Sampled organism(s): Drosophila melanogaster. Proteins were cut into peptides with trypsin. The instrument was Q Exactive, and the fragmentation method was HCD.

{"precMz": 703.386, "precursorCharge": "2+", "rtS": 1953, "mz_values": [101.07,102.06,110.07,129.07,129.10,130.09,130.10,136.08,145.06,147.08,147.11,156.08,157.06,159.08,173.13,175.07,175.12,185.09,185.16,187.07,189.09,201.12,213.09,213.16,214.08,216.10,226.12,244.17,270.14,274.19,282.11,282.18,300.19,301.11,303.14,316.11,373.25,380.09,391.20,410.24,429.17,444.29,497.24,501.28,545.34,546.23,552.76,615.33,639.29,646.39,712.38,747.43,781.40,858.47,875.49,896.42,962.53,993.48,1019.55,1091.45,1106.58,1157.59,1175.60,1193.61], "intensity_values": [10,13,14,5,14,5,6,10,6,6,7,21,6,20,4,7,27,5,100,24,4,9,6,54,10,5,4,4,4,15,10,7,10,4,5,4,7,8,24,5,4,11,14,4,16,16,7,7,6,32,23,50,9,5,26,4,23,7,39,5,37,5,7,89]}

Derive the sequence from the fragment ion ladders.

The precursor appears at m/z 703.386 with charge 2+; its neutral mass is 1404.757 Da.

From the C-terminus, the y series, with water plus one proton (19.018) as its origin:
y1 175.12: +156.10 = R
y2 274.19: +99.07 = V
y3 373.25: +99.06 = V
y4 444.29: +71.04 = A
y5 545.34: +101.05 = T
y6 646.39: +101.05 = T
y7 747.43: +101.04 = T
y8 875.49: +128.06 = Q
y9 962.53: +87.04 = S
y10 1019.55: +57.02 = G
y11 1106.58: +87.03 = S
y12 1193.61: +87.03 = S
Subtract the last y ion from the whole peptide (MH+): 212.15 = maybe L/I + V; order not shown

b series from the N-terminal end, starting value H+ (1.007):
b2 213.16: +212.15 = maybe L/I + V; order not shown
b3 300.19: +87.03 = S

That gives (212.15 Da)SSGSQTTTAVVR; these steps do not settle the rest.

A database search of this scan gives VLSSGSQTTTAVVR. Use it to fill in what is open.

Gap 212.15 -> VL (212.152)
Total: 1404.757 Da calculated, 1404.757 Da from the precursor.

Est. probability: 99%
Annotation:
| m/z | ion |
|---|---|
| 185.16 | a2 |
| 1193.61 | y12 |
| 213.16 | b2 |
| 747.43 | y7 |
| 1019.55 | y10 |
| 1106.58 | y11 |
| 646.39 | y6 |
| 175.12 | y1 |
| 875.49 | y8 |
| 962.53 | y9 |
| 545.34 | y5 |
| 274.19 | y2 |
| 444.29 | y4 |
| 300.19 | b3 |
| 101.07 | imm(Q) |
| 201.12 | internal LS |
| 373.25 | y3 |
| 1175.60 | y12-H2O |
| 282.18 | b3-H2O |
| 175.07 | internal SS |
| 157.06 | internal SS-H2O |
| 145.06 | internal SG |
| 147.08 | internal SS-CO |
| 858.47 | y8-NH3 |
| 216.10 | internal SQ |
| 501.28 | y10-H2O²⁺ |
| 173.13 | internal LS-CO |